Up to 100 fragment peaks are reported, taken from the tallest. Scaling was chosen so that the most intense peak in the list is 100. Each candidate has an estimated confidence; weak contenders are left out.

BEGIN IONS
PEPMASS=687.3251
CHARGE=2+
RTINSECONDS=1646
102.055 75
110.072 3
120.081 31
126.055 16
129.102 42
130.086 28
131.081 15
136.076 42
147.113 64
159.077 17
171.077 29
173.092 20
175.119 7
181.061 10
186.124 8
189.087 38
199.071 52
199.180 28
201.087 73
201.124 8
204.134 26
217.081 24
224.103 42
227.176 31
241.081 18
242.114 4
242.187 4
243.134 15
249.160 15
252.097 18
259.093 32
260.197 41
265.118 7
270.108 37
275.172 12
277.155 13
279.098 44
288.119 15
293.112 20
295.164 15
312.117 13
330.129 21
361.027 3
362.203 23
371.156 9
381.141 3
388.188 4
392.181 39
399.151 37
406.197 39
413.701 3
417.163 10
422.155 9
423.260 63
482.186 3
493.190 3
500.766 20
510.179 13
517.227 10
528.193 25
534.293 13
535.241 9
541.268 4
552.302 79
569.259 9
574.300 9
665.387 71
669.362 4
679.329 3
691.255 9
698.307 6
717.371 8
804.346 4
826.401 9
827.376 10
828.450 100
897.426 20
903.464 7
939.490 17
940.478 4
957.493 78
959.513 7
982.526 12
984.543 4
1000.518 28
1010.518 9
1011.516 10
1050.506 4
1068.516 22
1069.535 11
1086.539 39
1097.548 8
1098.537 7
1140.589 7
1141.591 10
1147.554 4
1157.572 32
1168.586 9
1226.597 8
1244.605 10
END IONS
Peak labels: 147.113 -> y1; 260.197 -> y2; 423.260 -> y3; 552.302 -> y4; 665.387 -> y5; 828.450 -> y6; 957.493 -> y7; 1086.539 -> y8; 1157.572 -> y9; 1244.605 -> y10; 217.081 -> b2; 288.119 -> b3; 417.163 -> b4; 129.102 -> y1-H2O; 130.086 -> y1-NH3; 242.187 -> y2-H2O; 534.293 -> y4-H2O; 939.490 -> y7-H2O; 1068.516 -> y8-H2O; 1226.597 -> y10-H2O; 199.071 -> b2-H2O; 270.108 -> b3-H2O; 399.151 -> b4-H2O; 528.193 -> b5-H2O; 691.255 -> b6-H2O; 804.346 -> b7-H2O; 102.055 -> a1; 189.087 -> a2; 131.081 -> int(SA-CO); 159.077 -> int(SA); 173.092 -> int(AE-CO); 201.087 -> int(AE); 241.081 -> int(EE-H2O); 243.134 -> int(IE); 249.160 -> int(YI-CO); 259.093 -> int(EE); 265.118 -> int(EY-CO); 277.155 -> int(YI); 293.112 -> int(EY); 312.117 -> int(AEE-H2O); 330.129 -> int(AEE); 388.188 -> int(EYI-H2O); 406.197 -> int(EYI); 422.155 -> int(EEY); 493.190 -> int(AEEY); 535.241 -> int(EEYI); 569.259 -> int(YIEY); 136.076 -> Y immonium
Candidate: ESAEEYIEYLK [99%]
Modifications: none
Calculated monoisotopic mass: 1372.6398 Da
Share of listed intensity explained: 68%
Source protein: Pre-mRNA-splicing factor SYF1 (XAB2, Q9HCS7)
Protein positions: 178-188
Species: Homo sapiens
Order not fixed by the main ion series: none

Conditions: The biological source of the sample is Homo sapiens. Peptide fragmentation: HCD.